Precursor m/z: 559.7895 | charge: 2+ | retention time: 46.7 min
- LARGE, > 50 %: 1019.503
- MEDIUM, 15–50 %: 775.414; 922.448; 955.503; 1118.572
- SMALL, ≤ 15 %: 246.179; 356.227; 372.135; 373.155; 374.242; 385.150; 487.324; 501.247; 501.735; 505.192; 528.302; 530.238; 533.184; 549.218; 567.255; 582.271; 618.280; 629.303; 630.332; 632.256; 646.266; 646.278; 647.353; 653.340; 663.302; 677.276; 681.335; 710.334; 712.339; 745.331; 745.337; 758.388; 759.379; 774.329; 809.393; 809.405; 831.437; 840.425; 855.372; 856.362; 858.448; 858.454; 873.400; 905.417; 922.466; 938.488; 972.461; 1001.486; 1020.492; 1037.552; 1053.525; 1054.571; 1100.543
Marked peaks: 246.179 -> y2+ +VK, 374.242 -> y3+ +Q, 487.324 -> y4+ +L, 647.353 -> y5+ +C[Carbamidomethyl], 775.414 -> y6+ +Q, 922.448 -> y7+ +M[Oxidation], 1019.503 -> y8+ +P, 632.256 -> b5+, 745.337 -> b6+ +L, 873.400 -> b7+ +Q, 972.461 -> b8+ +V, 356.227 -> y3-H2O+, 630.332 -> y5-NH3+, 758.388 -> y6-NH3+, 858.448 -> y7-CH4SO+, 905.417 -> y7-NH3+, 955.503 -> y8-CH4SO+, 501.735 -> y8-NH3++, 681.335 -> b6-CH4SO+, 809.393 -> b7-CH4SO+, 855.372 -> b7-H2O+, 856.362 -> b7-NH3+, 1118.572 -> p+, 373.155 -> PM[Oxidation]Q internal, 501.247 -> C[Carbamidomethyl]LQV internal, 530.238 -> QC[Carbamidomethyl]LQ internal, 533.184 -> PM[Oxidation]QC[Carbamidomethyl] internal, 549.218 -> M[Oxidation]QC[Carbamidomethyl]L internal, 646.266 -> PM[Oxidation]QC[Carbamidomethyl]L internal, 774.329 -> PM[Oxidation]QC[Carbamidomethyl]LQ internal
Proposed peptide: VPM[Oxidation]QC[Carbamidomethyl]LQVK (prob. 99%)
Elemental formula: C47H83N13O14S2
Share of listed intensity explained: 83%
Backbone bonds with an ion: 8 of 8
Observed mass: 1117.564 Da

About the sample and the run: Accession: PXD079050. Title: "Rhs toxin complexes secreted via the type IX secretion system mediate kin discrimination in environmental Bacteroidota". Organism: Chryseobacterium nematophagum. Recorded for this sample: material: culture supernatant (secreted proteins); genotype: wild type; time: overnight culture; extract: TCA precipitation. Digestion: trypsin. Measurements were performed with timsTOF HT as the instrument.